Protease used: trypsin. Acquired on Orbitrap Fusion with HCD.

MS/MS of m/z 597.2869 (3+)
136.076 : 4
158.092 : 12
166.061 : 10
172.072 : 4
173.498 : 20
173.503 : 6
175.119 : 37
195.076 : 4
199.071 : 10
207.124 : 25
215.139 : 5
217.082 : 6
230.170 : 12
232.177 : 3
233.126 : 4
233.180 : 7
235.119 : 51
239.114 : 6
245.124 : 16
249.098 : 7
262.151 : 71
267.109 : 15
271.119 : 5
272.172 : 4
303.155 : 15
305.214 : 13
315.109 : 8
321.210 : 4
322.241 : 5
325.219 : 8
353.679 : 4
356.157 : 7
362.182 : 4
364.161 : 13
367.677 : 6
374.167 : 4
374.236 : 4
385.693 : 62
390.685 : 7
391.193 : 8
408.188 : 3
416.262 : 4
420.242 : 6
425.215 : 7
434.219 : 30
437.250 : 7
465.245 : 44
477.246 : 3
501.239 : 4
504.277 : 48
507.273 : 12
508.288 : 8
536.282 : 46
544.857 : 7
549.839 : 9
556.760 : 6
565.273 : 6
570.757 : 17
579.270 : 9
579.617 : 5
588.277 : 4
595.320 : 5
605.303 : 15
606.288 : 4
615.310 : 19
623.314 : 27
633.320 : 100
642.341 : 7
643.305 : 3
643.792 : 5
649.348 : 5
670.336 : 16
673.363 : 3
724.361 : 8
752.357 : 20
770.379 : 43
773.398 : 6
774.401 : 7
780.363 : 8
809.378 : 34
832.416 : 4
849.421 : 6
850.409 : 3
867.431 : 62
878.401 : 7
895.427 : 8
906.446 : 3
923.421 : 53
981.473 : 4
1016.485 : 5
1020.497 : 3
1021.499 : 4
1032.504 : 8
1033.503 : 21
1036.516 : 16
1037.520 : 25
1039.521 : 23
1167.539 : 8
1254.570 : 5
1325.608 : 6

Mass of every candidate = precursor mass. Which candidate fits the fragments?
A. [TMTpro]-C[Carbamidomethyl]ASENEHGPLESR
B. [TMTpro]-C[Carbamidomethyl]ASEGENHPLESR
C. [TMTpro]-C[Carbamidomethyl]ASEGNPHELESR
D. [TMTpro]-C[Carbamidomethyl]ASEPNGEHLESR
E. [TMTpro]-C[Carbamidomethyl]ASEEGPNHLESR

C, [TMTpro]-C[Carbamidomethyl]ASEGNPHELESR. b and y ions that find a matching peak: 12 for A, 14 for B, 21 for C, 15 for D and 12 for E.

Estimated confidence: very high, 99%
Ions assigned:
| m/z | ion |
|---|---|
| 175.119 | y1 |
| 262.151 | y2 |
| 391.193 | y3 |
| 504.277 | y4 |
| 633.320 | y5 |
| 770.379 | y6 |
| 385.693 | y6^2 |
| 867.431 | y7 |
| 434.219 | y7^2 |
| 981.473 | y8 |
| 1167.539 | y10 |
| 1254.570 | y11 |
| 1325.608 | y12 |
| 465.245 | b1 |
| 536.282 | b2 |
| 623.314 | b3 |
| 752.357 | b4 |
| 809.378 | b5 |
| 923.421 | b6 |
| 579.270 | b8^2 |
| 643.792 | b9^2 |
| 158.092 | y1-NH3 |
| 245.124 | y2-NH3 |
| 374.167 | y3-NH3 |
| 615.310 | y5-H2O |
| 849.421 | y7-H2O |
| 850.409 | y7-NH3 |
| 425.215 | y7-H2O^2 |
| 605.303 | b3-H2O |
| 570.757 | b8-NH3^2 |
| 437.250 | a1 |
| 508.288 | a2 |
| 595.320 | a3 |
| 724.361 | a4 |
| 895.427 | prec^2 |
| 172.072 | internal GN |
| 199.071 | internal SE-H2O |
| 207.124 | internal PH-CO |
| 217.082 | internal SE |
| 235.119 | internal PH |
| 239.114 | internal HE-CO |
| 249.098 | internal HE-H2O |
| 267.109 | internal HE |
| 364.161 | internal PHE |
| 477.246 | internal PHEL |
| 606.288 | internal PHELE |
| 305.214 | tag ion |